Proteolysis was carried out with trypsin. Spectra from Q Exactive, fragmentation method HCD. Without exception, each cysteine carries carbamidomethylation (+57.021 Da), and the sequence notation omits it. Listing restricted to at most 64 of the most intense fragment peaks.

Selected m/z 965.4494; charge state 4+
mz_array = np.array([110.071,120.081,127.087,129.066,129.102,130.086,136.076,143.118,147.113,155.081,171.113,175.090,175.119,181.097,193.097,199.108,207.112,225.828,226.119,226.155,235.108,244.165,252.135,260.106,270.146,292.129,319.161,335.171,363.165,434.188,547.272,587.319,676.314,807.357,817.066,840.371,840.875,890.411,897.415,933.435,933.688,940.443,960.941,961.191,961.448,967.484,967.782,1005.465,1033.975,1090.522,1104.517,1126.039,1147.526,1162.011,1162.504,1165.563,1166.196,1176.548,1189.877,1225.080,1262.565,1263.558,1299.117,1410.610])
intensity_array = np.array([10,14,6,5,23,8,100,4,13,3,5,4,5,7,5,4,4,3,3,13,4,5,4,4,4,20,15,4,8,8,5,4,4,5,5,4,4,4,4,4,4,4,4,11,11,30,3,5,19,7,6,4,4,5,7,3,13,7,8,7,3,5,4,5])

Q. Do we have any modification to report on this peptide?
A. None to report.

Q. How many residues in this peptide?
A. Peptide length = 36 residues.

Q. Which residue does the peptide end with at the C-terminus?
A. K (lysine).

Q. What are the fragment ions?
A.
147.113 y1
319.161 y3
434.188 y4
547.272 y5
676.314 y6
807.357 y7
840.875 y15 2+
890.411 y16 2+
1005.465 y18 2+
1033.975 y19 2+
1090.522 y20 2+
1126.039 y21 2+
1176.548 y22 2+
1225.080 y23 2+
817.066 y23 3+
1166.196 y32 3+
1189.877 y33 3+
933.435 y34 4+
129.066 b2
292.129 b3
363.165 b4
1410.610 b13
840.371 b16 2+
129.102 y1-H2O
130.086 y1-NH3
1147.526 y11-H2O
1262.565 y12-H2O
1263.558 y12-NH3
335.171 a4
960.941 prec-H2O 4+
961.191 prec-NH3 4+
143.118 internal-IG-CO
171.113 internal-IG
181.097 internal-PT-H2O
199.108 internal-PT
207.112 internal-YA-CO
226.155 internal-PK
235.108 internal-YA
252.135 internal-PTA-H2O
270.146 internal-PTA
587.319 internal-PKVDF
120.081 immonium F
136.076 immonium Y
933.688 y34 4+ isotope
961.448 prec-NH3 4+ isotope

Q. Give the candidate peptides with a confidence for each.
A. AGYAGEDCPKVDFPTAIGMVVERDDGSTLMEIDGDK
Estimated confidence: high, 90%